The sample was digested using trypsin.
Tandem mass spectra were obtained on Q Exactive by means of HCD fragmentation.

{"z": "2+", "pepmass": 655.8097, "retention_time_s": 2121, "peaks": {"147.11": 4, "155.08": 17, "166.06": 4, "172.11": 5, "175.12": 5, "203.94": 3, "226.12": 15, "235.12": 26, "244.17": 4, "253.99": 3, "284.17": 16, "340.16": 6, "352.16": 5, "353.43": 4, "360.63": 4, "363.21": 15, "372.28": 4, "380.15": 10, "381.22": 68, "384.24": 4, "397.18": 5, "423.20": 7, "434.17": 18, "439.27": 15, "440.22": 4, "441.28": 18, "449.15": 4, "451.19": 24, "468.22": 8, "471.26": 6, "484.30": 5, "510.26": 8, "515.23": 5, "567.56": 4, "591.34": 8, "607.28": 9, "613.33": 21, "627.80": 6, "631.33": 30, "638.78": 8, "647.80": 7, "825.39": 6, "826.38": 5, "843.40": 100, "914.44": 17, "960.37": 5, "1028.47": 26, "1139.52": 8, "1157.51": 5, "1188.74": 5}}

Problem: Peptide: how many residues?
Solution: The peptide has 12 residues.

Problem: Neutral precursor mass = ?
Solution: Neutral mass = 2 × (m/z − 1.00728) = 1309.605 Da.

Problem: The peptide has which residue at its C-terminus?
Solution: It is lysine (K).

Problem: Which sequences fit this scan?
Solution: GPQNAPDSYPHK
Match probability: 0.99

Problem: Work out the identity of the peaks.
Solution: 147.11 [y(1)+], 155.08 [b(2)+], 226.12 [internal PQ], 235.12 [internal PH], 284.17 [y(2)+], 340.16 [internal PQN], 363.21 [y(3)-H2O+], 380.15 [b(4)-NH3+], 381.22 [y(3)+], 397.18 [b(4)+], 440.22 [a(5)+], 451.19 [b(5)-NH3+], 468.22 [b(5)+], 631.33 [y(5)+], 825.39 [y(7)-H2O+], 826.38 [y(7)-NH3+], 843.40 [y(7)+], 914.44 [y(8)+], 1028.47 [y(9)+], 1139.52 [y(10)-NH3+]